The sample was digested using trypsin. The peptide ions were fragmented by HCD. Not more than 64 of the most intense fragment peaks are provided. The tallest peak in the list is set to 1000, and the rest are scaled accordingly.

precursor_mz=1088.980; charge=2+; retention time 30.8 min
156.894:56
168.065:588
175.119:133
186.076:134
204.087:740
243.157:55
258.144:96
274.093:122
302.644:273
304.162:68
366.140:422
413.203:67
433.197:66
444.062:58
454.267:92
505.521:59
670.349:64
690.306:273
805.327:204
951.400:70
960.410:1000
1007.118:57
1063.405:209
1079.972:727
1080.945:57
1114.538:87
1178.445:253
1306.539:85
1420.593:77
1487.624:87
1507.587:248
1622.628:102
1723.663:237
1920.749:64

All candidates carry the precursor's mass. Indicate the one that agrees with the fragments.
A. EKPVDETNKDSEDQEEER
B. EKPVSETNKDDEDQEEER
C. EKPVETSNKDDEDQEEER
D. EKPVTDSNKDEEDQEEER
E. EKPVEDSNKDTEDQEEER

D, which is EKPVTDSNKDEEDQEEER. The number of matched b and y ions is 10 for A, 12 for B, 10 for C, 18 for D and 10 for E.

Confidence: 99%
Labelled peaks: 175.119 y1 | 258.144 b2 | 304.162 y2 | 413.203 PVTD internal | 433.197 y3 | 454.267 b4 | 670.349 b6 | 690.306 y5 | 805.327 y6 | 951.400 y16-H2O(2+) | 960.410 y16(2+) | 1063.405 y8 | 1079.972 parent-H2O(2+) | 1114.538 b10 | 1178.445 y9 | 1306.539 y10 | 1420.593 y11 | 1487.624 b13 | 1507.587 y12 | 1622.628 y13 | 1723.663 y14